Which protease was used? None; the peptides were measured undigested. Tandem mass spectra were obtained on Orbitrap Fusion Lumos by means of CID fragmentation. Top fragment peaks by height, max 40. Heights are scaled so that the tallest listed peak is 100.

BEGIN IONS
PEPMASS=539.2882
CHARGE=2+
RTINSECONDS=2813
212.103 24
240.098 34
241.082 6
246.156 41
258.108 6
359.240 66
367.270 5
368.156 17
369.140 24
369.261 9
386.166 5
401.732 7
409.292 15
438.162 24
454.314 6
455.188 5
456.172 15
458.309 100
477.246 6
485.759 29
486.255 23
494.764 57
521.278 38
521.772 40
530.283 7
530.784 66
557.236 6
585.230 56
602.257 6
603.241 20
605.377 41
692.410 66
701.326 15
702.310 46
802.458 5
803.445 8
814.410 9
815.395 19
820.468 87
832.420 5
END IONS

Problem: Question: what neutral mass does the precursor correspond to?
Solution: It is 1076.562 Da, since (m/z − 1.00728) × 2 gives that value.

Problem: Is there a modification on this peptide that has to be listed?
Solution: The answer is no.

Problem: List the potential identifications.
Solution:
1) QEQSFVIRA [near certain]

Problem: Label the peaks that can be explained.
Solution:
240.098: b2-H2O+
241.082: b2-NH3+
246.156: y2+
258.108: b2+
359.240: y3+
368.156: b3-H2O+
369.140: b3-NH3+
369.261: int(VIR)
386.166: b3+
401.732: y7-H2O++
455.188: b4-H2O+
456.172: b4-NH3+
458.309: y4+
485.759: b8-H2O++
486.255: b8-NH3++
494.764: b8++
530.283: parent-H2O++
602.257: b5-H2O+
603.241: b5-NH3+
605.377: y5+
692.410: y6+
701.326: b6-H2O+
702.310: b6-NH3+
802.458: y7-H2O+
803.445: y7-NH3+
814.410: b7-H2O+
815.395: b7-NH3+
820.468: y7+
832.420: b7+